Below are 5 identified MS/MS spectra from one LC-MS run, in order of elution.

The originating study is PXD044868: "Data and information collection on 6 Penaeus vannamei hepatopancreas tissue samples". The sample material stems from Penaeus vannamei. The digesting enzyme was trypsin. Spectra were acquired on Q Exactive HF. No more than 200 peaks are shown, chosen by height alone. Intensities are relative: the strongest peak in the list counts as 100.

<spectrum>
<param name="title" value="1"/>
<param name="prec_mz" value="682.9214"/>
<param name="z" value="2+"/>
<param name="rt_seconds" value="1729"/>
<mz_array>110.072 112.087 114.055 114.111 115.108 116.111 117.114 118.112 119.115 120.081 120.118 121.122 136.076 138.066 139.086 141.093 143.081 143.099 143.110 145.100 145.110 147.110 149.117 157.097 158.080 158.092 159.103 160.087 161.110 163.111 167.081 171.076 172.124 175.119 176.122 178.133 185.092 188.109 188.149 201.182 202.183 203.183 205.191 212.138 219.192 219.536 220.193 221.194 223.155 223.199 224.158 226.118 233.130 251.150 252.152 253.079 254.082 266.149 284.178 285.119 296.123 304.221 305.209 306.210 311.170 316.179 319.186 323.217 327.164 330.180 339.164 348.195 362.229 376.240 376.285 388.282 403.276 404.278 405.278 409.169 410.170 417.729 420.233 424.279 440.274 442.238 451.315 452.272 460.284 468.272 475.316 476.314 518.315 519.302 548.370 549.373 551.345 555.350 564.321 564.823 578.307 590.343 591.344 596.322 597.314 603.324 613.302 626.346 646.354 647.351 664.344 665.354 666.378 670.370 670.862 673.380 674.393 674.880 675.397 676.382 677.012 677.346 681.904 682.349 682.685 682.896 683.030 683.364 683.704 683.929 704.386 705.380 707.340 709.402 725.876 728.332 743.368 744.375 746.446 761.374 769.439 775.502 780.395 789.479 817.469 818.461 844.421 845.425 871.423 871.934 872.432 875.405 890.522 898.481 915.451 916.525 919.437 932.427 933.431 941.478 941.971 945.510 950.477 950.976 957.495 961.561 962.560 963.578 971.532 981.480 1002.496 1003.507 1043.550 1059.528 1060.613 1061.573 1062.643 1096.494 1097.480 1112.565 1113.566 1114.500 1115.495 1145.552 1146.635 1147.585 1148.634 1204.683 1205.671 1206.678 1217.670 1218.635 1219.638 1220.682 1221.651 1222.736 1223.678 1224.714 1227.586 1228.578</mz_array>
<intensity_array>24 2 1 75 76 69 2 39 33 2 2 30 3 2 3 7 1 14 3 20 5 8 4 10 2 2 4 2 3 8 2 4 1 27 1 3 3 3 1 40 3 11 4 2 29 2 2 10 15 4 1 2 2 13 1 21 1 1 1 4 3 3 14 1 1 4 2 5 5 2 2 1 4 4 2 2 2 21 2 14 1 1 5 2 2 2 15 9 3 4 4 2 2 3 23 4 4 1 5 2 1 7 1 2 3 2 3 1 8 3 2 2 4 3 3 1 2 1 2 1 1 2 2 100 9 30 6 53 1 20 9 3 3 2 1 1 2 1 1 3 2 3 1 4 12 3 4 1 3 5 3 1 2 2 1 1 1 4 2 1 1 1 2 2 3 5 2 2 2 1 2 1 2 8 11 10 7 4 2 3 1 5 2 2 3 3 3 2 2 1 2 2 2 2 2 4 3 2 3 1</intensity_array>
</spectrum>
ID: [+304.2054]-VADNLPK[+304.2054]
How sure: very high
Mass error: -0.2 ppm | Taxon: Penaeus vannamei | Precursor neutral mass: 1363.828 Da | Order not shown by the fragments: none
Peak annotations: 114.111 = reporter, 115.108 = reporter, 116.111 = reporter, 117.114 = reporter, 118.112 = reporter, 119.115 = reporter, 120.118 = reporter, 121.122 = reporter, 376.285 = a1, 404.278 = b1, 405.278 = b1 isotope, 451.315 = y1, 475.316 = b2, 548.370 = y2, 549.373 = y2 isotope, 590.343 = b3, 591.344 = b3 isotope, 704.386 = b4, 775.502 = y4, 789.479 = a5, 817.469 = b5, 890.522 = y5, 961.561 = y6, 962.560 = y6 isotope

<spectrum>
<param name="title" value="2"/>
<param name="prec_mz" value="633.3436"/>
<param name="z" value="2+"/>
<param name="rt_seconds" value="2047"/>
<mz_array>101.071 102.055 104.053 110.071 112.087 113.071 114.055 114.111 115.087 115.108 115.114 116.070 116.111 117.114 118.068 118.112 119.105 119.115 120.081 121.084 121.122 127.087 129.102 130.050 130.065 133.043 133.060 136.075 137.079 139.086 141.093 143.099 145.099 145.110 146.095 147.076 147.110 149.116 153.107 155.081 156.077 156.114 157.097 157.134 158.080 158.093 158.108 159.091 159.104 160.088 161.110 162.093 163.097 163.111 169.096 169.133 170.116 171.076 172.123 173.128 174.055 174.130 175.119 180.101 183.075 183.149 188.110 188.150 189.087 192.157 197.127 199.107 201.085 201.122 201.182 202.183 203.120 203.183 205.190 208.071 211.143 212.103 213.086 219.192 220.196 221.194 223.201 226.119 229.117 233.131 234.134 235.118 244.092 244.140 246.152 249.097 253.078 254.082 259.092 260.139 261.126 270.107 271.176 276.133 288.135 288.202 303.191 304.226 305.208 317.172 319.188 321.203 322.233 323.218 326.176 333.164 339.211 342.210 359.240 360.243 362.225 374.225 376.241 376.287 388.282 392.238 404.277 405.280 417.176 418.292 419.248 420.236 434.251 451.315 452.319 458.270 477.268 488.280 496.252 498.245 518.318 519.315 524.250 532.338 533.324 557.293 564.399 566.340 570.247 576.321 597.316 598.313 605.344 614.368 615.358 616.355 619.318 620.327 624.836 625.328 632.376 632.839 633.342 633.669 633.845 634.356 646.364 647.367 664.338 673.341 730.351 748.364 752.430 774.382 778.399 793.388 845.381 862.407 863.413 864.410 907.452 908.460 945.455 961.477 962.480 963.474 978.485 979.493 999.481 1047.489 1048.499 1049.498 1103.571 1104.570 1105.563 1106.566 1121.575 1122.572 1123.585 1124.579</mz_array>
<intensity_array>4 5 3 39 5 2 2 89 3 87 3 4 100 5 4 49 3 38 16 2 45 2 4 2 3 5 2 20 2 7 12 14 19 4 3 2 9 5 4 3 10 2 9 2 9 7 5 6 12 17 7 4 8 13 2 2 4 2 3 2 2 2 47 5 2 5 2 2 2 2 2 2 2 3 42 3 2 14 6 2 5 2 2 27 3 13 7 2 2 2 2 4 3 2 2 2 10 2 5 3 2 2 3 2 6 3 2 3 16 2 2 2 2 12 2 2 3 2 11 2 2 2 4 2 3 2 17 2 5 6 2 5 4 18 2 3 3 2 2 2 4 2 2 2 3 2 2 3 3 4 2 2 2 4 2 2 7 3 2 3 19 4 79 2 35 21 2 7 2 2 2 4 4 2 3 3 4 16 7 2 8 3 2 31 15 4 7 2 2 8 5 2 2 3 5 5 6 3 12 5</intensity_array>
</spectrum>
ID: [+304.2054]-VNEMEAIR
How sure: very high
Mass error: -2.0 ppm | Taxon: Penaeus vannamei | Precursor neutral mass: 1264.673 Da | Order not shown by the fragments: none
Peak annotations: 102.055 = imm. E, 104.053 = imm. M, 112.087 = imm. R-NH3, 114.111 = reporter, 115.108 = reporter, 115.114 = reporter, 116.111 = reporter, 117.114 = reporter, 118.112 = reporter, 119.105 = reporter, 119.115 = reporter, 121.122 = reporter, 158.093 = y1-NH3, 175.119 = y1, 271.176 = y2-NH3, 288.202 = y2, 342.210 = y3-NH3, 359.240 = y3, 360.243 = y3 isotope, 376.287 = a1, 404.277 = b1, 405.280 = b1 isotope, 488.280 = y4, 518.318 = b2, 619.318 = y5, 624.836 = p-NH3^2, 633.342 = p^2, 633.845 = p^2 isotope, 647.367 = b3, 730.351 = y6-H2O, 748.364 = y6, 778.399 = b4, 845.381 = y7-NH3, 862.407 = y7, 863.413 = y7 isotope, 864.410 = y7 2nd isotope, 907.452 = b5, 908.460 = b5 isotope, 978.485 = b6, 979.493 = b6 isotope

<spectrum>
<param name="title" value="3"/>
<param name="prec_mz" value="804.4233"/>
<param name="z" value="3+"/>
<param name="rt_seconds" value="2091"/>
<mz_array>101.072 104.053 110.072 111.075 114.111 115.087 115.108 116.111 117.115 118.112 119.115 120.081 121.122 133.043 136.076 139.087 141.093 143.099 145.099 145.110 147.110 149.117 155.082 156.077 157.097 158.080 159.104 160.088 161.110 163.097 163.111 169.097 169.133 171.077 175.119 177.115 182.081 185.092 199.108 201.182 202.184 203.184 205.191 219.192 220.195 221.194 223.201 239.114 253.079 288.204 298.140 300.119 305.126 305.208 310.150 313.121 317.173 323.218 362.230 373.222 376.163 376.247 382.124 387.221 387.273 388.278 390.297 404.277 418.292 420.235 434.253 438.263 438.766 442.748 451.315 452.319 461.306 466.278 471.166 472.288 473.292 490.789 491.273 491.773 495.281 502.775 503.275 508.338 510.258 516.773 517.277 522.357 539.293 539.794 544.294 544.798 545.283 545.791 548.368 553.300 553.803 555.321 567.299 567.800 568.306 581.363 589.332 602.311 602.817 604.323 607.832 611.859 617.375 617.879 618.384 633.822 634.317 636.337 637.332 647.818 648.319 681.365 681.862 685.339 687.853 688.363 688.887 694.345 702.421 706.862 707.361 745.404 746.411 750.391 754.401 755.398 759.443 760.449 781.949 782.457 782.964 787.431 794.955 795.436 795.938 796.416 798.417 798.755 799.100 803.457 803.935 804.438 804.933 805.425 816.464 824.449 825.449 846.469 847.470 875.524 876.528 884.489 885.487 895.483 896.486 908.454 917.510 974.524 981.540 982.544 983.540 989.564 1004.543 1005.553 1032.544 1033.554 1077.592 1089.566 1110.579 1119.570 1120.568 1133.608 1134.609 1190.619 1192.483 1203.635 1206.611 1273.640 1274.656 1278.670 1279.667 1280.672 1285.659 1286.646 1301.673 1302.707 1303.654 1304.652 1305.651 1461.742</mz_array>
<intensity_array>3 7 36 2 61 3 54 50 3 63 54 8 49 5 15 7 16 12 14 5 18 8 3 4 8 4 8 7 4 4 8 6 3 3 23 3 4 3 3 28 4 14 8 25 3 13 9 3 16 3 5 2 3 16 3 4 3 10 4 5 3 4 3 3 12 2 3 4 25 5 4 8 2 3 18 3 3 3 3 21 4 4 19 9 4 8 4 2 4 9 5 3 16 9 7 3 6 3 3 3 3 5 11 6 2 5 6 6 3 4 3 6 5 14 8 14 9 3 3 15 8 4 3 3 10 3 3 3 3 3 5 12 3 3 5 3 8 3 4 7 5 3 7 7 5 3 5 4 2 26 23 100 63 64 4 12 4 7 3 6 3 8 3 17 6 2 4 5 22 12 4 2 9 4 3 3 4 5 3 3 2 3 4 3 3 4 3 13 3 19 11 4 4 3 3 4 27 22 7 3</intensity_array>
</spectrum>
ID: [+304.2054]-LYQDAHTPAEPPVTDVPTR
How sure: very high
Mass error: +1.9 ppm | Taxon: Penaeus vannamei | Precursor neutral mass: 2410.248 Da | Order not shown by the fragments: Q3-D4, P8-A9, V13-D15, P17-T18
Peak annotations: 101.072 = imm. Q, 110.072 = imm. H, 111.075 = imm. H isotope, 114.111 = reporter, 115.108 = reporter, 116.111 = reporter, 117.115 = reporter, 118.112 = reporter, 119.115 = reporter, 121.122 = reporter, 136.076 = imm. Y, 175.119 = y1, 298.140 = int(PAE), 310.150 = int(AHT), 373.222 = y3, 390.297 = a1, 418.292 = b1, 442.748 = y8^2, 472.288 = y4, 473.292 = y4 isotope, 491.273 = y9^2, 491.773 = y9^2 isotope, 510.258 = int(PPVTD), 516.773 = b6^2, 517.277 = b6^2 isotope, 567.299 = b7^2, 567.800 = b7^2 isotope, 568.306 = b7^2 2nd isotope, 581.363 = b2, 681.365 = y13-H2O^2, 681.862 = y13-H2O^2 isotope, 706.862 = b10-H2O^2, 707.361 = b10-NH3^2, 787.431 = y7, 798.417 = p-H2O^3, 798.755 = p-H2O^3 isotope, 824.449 = b4, 825.449 = b4 isotope, 884.489 = y8, 885.487 = y8 isotope, 895.483 = b5, 896.486 = b5 isotope, 981.540 = y9, 982.544 = y9 isotope, 983.540 = y9 2nd isotope, 1004.543 = a6, 1005.553 = a6 isotope, 1032.544 = b6, 1033.554 = b6 isotope, 1110.579 = y10, 1278.670 = y12, 1279.667 = y12 isotope, 1280.672 = y12 2nd isotope, 1301.673 = b9

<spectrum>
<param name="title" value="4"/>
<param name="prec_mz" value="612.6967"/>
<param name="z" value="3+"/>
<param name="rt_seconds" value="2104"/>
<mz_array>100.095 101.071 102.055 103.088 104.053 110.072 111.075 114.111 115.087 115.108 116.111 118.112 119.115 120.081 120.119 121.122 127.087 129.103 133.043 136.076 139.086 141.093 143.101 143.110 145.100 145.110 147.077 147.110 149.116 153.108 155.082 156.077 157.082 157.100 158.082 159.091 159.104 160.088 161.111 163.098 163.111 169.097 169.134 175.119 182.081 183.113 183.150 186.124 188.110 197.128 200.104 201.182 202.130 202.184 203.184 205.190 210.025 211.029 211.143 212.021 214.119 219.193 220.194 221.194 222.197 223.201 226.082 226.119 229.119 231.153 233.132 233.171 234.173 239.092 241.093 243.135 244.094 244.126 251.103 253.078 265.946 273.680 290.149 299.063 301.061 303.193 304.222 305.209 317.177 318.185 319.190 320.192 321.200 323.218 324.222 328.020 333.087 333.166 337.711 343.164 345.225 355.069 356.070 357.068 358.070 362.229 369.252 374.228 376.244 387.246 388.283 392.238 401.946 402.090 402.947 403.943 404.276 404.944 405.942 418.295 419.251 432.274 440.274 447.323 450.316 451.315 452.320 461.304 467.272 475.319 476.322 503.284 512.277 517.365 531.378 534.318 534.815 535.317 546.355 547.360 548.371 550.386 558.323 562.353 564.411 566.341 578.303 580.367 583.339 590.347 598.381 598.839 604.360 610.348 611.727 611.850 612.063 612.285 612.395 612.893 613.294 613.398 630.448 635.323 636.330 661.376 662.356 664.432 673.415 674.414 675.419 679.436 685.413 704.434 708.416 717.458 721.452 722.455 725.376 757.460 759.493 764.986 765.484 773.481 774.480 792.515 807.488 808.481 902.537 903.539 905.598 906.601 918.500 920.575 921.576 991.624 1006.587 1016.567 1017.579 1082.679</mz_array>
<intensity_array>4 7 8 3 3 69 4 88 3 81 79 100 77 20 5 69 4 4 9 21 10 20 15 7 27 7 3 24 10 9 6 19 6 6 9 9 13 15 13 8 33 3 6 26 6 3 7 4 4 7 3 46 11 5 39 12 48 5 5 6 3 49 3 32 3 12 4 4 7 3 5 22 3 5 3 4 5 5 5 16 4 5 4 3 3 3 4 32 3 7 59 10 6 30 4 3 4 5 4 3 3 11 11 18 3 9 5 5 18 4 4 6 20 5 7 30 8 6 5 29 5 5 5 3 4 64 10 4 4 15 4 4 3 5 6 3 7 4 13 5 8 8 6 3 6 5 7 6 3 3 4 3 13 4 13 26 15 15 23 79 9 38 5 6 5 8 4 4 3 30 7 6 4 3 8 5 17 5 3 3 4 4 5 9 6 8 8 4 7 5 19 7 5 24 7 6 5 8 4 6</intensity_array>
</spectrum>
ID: [+304.2054]-GIAQVENVGNVK[+304.2054]
How sure: high
Mass error: -2.4 ppm | Precursor neutral mass: 1835.068 Da | Order not shown by the fragments: G1-I2, E6-N7
Peak annotations: 101.071 = imm. Q, 102.055 = imm. E, 114.111 = reporter, 115.108 = reporter, 116.111 = reporter, 118.112 = reporter, 119.115 = reporter, 120.119 = reporter, 121.122 = reporter, 447.323 = a2, 451.315 = y1, 452.320 = y1 isotope, 475.319 = b2, 476.322 = b2 isotope, 546.355 = b3, 547.360 = b3 isotope, 550.386 = y2, 664.432 = y3, 674.414 = b4, 675.419 = b4 isotope, 721.452 = y4, 722.455 = y4 isotope, 773.481 = b5, 774.480 = b5 isotope, 1016.567 = b7, 1017.579 = b7 isotope

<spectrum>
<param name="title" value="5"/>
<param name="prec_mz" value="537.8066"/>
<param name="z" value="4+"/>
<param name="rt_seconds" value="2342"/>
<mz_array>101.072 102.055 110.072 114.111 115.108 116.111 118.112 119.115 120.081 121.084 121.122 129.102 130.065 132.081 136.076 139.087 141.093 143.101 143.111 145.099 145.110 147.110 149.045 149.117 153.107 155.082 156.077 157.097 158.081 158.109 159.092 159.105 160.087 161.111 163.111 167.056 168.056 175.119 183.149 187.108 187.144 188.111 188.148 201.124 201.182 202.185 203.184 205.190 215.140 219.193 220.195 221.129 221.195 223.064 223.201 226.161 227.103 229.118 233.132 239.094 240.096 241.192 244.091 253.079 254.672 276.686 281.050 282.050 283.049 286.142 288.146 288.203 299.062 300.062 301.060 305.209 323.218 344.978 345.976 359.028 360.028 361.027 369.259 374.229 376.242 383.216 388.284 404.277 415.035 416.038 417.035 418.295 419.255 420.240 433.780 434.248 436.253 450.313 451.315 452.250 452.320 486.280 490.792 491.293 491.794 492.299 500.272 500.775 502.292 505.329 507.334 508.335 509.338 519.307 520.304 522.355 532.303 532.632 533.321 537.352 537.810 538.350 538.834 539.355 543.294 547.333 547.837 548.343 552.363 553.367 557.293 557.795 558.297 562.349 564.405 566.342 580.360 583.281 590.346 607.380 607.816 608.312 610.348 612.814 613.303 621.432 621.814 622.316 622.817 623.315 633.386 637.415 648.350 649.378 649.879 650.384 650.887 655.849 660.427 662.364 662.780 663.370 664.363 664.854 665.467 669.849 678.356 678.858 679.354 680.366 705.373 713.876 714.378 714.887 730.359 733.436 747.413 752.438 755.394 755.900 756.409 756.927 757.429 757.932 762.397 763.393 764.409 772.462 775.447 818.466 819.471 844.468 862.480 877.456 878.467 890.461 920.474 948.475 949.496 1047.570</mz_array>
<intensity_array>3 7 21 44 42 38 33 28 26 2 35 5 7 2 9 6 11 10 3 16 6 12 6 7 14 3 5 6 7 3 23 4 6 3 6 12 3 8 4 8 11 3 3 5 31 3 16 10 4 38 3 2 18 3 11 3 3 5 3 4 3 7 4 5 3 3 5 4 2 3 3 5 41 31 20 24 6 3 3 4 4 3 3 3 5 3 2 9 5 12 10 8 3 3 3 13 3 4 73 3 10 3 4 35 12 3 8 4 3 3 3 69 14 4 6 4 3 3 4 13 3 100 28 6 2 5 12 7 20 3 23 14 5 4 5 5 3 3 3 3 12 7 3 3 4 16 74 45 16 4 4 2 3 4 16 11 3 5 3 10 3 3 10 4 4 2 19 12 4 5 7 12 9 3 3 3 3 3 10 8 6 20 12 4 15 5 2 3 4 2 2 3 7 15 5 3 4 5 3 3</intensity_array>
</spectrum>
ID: [+304.2054]-ELDLSHNEIATIGK[+304.2054]
How sure: very high
Mass error: -3.5 ppm | Taxon: Penaeus vannamei | Precursor neutral mass: 2147.197 Da | Order not shown by the fragments: E1-L2, T11-I12
Peak annotations: 102.055 = imm. E, 110.072 = imm. H, 114.111 = reporter, 115.108 = reporter, 116.111 = reporter, 118.112 = reporter, 119.115 = reporter, 121.122 = reporter, 226.161 = y1^2, 254.672 = y2^2, 305.209 = tag ion, 451.315 = y1, 452.320 = y1 isotope, 500.272 = b6^2, 500.775 = b6^2 isotope, 508.335 = y2, 509.338 = y2 isotope, 537.810 = p^4, 547.333 = b2, 557.293 = b7^2, 557.795 = b7^2 isotope, 558.297 = b7^2 2nd isotope, 612.814 = b8-H2O^2, 613.303 = b8-NH3^2, 621.814 = b8^2, 622.316 = b8^2 isotope, 622.817 = b8^2 2nd isotope, 623.315 = b8^2 3rd isotope, 662.364 = b3, 663.370 = b3 isotope, 669.849 = b9-NH3^2, 678.356 = b9^2, 678.858 = b9^2 isotope, 679.354 = b9^2 2nd isotope, 713.876 = b10^2, 714.378 = b10^2 isotope, 755.394 = b11-H2O^2, 755.900 = b11-H2O^2 isotope, 775.447 = b4, 844.468 = b5-H2O, 862.480 = b5